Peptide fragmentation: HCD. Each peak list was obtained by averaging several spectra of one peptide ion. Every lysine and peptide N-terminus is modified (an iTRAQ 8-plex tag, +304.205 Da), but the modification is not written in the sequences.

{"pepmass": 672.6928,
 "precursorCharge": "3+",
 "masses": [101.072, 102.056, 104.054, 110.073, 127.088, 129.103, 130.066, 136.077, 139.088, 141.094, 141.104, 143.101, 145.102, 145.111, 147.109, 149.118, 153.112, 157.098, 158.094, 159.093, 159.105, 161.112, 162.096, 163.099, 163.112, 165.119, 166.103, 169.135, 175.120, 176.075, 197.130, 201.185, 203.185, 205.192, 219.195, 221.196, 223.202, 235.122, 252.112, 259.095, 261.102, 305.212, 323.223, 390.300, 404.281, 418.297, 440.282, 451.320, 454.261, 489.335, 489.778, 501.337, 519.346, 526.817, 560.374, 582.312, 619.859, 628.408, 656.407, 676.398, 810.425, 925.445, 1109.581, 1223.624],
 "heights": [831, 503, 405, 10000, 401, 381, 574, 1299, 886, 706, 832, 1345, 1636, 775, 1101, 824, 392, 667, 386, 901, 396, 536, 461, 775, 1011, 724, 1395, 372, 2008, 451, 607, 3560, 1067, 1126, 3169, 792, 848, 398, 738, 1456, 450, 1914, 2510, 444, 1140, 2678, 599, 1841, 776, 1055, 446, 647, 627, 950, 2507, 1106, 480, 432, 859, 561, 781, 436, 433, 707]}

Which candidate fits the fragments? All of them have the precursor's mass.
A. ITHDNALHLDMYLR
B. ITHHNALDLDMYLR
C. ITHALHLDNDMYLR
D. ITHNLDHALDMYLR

Option B: ITHHNALDLDMYLR.

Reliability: 99%
Matched peaks: Imm-H = 110.073 | b1+ = 418.297 | y1+ = 175.120 | tag ion = 305.212 | Imm-Y = 136.077 | y4+ = 582.312 | b3+ = 656.407 | y6+ = 810.425 | b5++ = 454.261 | y10+ = 1223.624 | b2-H2O+ = 501.337 | b2+ = 519.346 | b6++ = 489.778 | a1+ = 390.300 | y7+ = 925.445 | y9+ = 1109.581 | a3+ = 628.408 | Imm-M = 104.054 | y1-NH3+ = 158.094